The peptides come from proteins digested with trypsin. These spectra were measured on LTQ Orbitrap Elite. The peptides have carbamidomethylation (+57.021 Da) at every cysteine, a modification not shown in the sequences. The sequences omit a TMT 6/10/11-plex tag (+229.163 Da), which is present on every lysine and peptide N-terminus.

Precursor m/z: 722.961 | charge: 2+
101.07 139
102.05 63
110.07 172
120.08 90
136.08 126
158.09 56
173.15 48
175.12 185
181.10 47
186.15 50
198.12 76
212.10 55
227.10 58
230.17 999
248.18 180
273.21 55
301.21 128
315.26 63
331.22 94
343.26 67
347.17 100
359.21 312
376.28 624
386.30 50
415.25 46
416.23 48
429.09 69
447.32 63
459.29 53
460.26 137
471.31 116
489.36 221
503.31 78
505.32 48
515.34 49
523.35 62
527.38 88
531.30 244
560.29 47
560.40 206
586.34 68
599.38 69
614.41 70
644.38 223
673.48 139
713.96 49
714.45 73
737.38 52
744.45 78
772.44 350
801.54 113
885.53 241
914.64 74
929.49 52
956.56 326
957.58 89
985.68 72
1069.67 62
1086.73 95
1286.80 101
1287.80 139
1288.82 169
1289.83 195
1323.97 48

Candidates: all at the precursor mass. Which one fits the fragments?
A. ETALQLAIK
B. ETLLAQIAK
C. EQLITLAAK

The answer is A. Looking at matched b and y ions, we get 12 for A, 7 for B and 3 for C.

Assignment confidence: 99%
Fragment assignments: 101.07 imm(Q), 102.05 imm(E), 230.17 whole tag, 331.22 a1, 359.21 b1, 376.28 y1, 460.26 b2, 489.36 y2, 503.31 a3, 531.30 b3, 560.40 y3, 644.38 b4, 673.48 y4, 714.45 parent-NH3(2+), 772.44 b5, 801.54 y5, 885.53 b6, 956.56 b7